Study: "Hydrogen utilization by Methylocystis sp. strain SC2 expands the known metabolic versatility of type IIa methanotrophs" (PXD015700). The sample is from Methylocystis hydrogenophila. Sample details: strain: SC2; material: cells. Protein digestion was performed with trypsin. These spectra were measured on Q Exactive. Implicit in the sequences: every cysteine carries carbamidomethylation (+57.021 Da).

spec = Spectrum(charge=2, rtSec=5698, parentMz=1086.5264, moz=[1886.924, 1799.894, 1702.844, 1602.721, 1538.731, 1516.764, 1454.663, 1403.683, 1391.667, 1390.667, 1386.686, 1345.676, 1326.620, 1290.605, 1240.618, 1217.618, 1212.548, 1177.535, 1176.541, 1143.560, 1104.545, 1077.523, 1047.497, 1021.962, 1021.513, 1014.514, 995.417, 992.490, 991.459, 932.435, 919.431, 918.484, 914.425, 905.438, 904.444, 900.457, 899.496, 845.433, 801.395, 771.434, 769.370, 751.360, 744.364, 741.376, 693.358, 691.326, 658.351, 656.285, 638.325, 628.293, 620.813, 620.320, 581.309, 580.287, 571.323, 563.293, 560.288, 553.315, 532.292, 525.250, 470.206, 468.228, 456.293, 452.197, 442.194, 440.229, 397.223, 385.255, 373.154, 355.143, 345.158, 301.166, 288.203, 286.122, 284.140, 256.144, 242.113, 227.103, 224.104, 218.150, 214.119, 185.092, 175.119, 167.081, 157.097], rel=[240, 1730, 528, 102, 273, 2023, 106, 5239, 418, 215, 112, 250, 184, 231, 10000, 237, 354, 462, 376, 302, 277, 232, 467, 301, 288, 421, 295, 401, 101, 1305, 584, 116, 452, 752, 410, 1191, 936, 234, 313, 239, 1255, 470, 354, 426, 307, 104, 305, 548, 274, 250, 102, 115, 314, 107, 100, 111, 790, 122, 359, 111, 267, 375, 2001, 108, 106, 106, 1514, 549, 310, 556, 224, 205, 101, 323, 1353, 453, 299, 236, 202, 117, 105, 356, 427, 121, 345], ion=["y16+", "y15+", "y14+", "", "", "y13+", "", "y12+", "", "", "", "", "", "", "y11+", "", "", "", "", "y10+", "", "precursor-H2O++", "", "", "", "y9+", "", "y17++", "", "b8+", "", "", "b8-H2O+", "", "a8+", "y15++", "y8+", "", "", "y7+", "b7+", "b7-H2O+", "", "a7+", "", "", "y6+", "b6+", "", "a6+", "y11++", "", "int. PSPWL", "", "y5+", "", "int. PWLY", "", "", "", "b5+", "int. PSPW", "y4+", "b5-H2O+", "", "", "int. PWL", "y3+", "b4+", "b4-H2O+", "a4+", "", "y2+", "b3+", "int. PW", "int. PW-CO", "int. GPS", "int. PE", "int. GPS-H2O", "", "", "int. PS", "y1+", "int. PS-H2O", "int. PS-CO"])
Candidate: MGPSPWLYPEDQLSDAPLR (high)
Modifications: none
Theoretical neutral mass: 2171.0357 Da
Error: +1.2 ppm
Explained intensity: 81%
Bonds covered: 17 of 18
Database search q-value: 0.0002
Precursor neutral mass: 2171.038 Da
Residues the ladder does not order: M1-G2